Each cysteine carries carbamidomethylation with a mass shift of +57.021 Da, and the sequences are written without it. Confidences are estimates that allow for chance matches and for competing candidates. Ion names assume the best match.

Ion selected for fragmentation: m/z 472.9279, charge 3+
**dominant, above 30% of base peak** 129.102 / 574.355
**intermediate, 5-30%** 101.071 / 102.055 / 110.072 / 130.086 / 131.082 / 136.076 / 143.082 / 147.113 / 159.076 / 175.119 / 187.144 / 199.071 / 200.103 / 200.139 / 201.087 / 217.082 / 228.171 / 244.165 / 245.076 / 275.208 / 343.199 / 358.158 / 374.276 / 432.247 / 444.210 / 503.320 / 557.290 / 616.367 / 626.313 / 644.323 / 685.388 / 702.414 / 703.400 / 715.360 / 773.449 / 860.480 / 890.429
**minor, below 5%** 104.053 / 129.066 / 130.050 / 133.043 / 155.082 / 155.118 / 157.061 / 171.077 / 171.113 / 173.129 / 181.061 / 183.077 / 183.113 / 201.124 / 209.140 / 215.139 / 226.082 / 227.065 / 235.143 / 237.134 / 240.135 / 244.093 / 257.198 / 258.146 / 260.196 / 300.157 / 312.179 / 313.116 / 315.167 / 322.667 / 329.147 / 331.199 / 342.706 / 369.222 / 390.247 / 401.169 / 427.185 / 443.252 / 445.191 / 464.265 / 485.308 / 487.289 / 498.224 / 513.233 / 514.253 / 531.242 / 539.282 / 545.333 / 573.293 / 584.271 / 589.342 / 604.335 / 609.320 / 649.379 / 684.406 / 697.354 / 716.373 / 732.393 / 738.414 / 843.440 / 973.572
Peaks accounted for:
ion	m/z
y1 +K	147.11
y2 +K	275.21
y3 +V	374.28
y4 +E	503.32
y5 +A	574.36
y6 +Q	702.41
y7 +A	773.45
y8 +S	860.48
y9 +L	973.57
y9 2+	487.29
y11 2+ +DE	609.32
b2 +AK	200.14
b3 +D	315.17
b4 +E	444.21
b5 +L	557.29
b6 +S	644.32
b6 2+	322.67
b7 +A	715.36
y1-H2O	129.10
y1-NH3	130.09
y2-H2O	257.20
y4-H2O	485.31
y6-H2O	684.41
y6-NH3	685.39
y6-H2O 2+	342.71
y6-NH3 2+	343.20
b2-NH3	183.11
b4-NH3	427.19
b5-H2O	539.28
b6-H2O	626.31
b7-H2O	697.35
int AEV	300.16
int QAE	329.15
int DEL	358.16
int DELS	445.19
immonium Q	101.07
immonium E	102.06
Proposed sequence: AKDELSAQAEVKK
Chance of being right: 99%
Matched intensity: 57%; Cleavages seen: 11 of 12; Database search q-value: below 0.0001; Source protein: Spectrin beta chain (Sptbn2, Q68FG2); Location: 1617-1629

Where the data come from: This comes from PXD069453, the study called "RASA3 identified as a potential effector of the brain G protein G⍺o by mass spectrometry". Organism of origin: Mus musculus. Sample details: material: whole brain lysate immunoprecipitate; treatment: anti-Gαo IP, GDP; dose: 100 µM nucleotide; extract: gel plug in-gel tryptic digest. The peptides result from digestion with trypsin. MS instrument: Q Exactive Plus | fragmentation: HCD.